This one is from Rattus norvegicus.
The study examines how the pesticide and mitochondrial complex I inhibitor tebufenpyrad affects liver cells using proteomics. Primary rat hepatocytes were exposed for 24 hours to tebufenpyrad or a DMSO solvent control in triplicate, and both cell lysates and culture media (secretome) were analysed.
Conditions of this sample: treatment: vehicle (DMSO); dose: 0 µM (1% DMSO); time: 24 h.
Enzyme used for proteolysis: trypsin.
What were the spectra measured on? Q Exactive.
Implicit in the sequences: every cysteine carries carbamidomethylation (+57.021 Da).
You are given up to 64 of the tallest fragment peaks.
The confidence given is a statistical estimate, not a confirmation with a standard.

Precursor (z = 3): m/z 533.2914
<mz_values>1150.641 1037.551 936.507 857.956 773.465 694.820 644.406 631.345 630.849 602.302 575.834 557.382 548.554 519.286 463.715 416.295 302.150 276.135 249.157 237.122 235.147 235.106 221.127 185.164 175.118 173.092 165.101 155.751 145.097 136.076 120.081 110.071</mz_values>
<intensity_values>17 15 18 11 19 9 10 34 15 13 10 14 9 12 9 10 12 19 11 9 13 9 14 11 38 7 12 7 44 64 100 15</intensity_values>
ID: ATFQLTYEEVLKR
Confidence in the match: 0.99
Mods: none | Chemical formula: C73H116N18O22 | Calculated monoisotopic mass: 1596.8512 Da | Precursor mass error: +0.8 ppm | Intensity explained: 73% | Bonds covered: 8 of 12 | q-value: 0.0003 | From protein: Inter-alpha-trypsin inhibitor heavy chain H1 (Itih1, B2RYM3) | Protein positions: 152-164 | Measured neutral mass: 1596.852 Da | Residues whose order the peaks leave open: A1-T2, F3-Q4, E9-V10, L11-K12
Peaks accounted for: Imm-F 120.081, Imm-Y 136.076, a2 145.097, y1 175.118, y10-NH3++ 631.345, internal-FQ 276.135, y6 773.465, y7 936.507, y9 1150.641, y8 1037.551, y10-H2O++ 630.849, b3-H2O 302.150, y8++ 519.286, y5 644.406, y9++ 575.834, y3 416.295, b2 173.092